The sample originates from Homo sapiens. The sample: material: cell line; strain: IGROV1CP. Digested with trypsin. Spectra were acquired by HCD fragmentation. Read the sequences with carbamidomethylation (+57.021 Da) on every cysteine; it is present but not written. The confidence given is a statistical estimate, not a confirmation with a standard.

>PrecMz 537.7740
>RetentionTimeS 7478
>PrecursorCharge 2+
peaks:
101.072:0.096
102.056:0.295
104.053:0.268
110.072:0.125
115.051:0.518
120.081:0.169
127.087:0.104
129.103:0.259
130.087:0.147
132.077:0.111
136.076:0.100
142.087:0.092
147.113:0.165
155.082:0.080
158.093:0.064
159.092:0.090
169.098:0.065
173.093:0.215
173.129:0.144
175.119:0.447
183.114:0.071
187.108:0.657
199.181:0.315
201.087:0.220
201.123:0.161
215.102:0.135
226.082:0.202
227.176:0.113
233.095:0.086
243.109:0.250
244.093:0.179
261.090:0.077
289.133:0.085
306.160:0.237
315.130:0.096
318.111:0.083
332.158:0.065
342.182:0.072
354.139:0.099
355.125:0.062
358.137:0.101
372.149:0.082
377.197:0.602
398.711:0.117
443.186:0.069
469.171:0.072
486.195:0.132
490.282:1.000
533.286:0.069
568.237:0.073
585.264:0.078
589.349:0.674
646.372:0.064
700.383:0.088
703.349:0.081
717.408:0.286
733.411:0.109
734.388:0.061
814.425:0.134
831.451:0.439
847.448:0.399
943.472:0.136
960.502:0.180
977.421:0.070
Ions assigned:
| m/z | ion |
|---|---|
| 490.28 | y4 |
| 589.35 | y5 |
| 377.20 | y3 |
| 115.05 | b1 |
| 175.12 | y1 |
| 831.45 | y7 |
| 102.06 | Imm-E |
| 717.41 | y6 |
| 104.05 | Imm-M |
| 243.11 | int. NQ |
| 306.16 | y2 |
| 226.08 | b2-H2O |
| 960.50 | y8 |
| 244.09 | b2 |
| 943.47 | y8-NH3 |
| 814.43 | y7-NH3 |
| 486.20 | b4 |
| 358.14 | b3 |
| 354.14 | int. ENQ-H2O |
| 101.07 | Imm-Q |
| 700.38 | y6-NH3 |
| 289.13 | y2-NH3 |
| 372.15 | int. ENQ |
| 585.26 | b5 |
| 568.24 | b5-NH3 |
| 469.17 | b4-NH3 |
| 158.09 | y1-NH3 |
ID: [Carbamyl]-AENQVLAMR
Estimated confidence: almost certain
Modified residues: carbamylation on the N-terminus | Elemental formula: C43H75N15O15S | Calculated monoisotopic mass: 1073.5288 Da | Error: +4.3 ppm | Matched intensity: 57% | Bonds covered: 8 of 8 | Source protein: B-cell receptor-associated protein 31 (BCAP31, P51572) | Protein positions: 205-213 | Organism: Homo sapiens